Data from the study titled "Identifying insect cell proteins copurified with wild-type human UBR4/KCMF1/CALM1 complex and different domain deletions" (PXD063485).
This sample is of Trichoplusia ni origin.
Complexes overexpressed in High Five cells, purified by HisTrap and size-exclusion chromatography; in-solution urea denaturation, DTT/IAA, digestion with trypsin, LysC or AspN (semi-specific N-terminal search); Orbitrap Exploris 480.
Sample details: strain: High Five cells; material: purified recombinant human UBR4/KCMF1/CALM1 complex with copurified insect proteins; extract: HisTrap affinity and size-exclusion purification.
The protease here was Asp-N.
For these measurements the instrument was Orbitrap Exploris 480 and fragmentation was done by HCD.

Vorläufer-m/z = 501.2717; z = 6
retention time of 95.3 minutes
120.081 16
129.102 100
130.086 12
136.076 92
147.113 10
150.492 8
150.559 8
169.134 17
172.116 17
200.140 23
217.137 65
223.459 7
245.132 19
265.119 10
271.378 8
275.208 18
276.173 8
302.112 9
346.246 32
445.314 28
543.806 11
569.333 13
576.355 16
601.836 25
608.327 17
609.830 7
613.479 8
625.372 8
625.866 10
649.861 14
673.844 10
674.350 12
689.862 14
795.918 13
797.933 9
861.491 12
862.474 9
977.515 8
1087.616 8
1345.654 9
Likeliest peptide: MLMPKQNRVSIYEYLFKEGVMVAKK, high
Formula: C137H224N34O35S3
Theoretical neutral mass: 3001.5955 Da
Share of listed intensity explained: 66%
Protein: 40S ribosomal protein S10 (LOC113508227, A0A7E5X3M5)
Order not shown by the fragments: M1-L2, M3-I11, Y12-E13, L15-K17, E18-V20
Marked peaks:
| m/z | ion |
|---|---|
| 120.081 | F immonium |
| 129.102 | y1-H2O |
| 130.086 | y1-NH3 |
| 136.076 | Y immonium |
| 147.113 | y1 |
| 200.140 | internal AK |
| 217.137 | a2 |
| 245.132 | b2 |
| 275.208 | y2 |
| 276.173 | internal FK |
| 346.246 | y3 |
| 445.314 | y4 |
| 576.355 | y5 |
| 625.372 | y11^2 |
| 649.861 | b11^2 |
| 795.918 | b13^2 |
| 861.491 | y8 |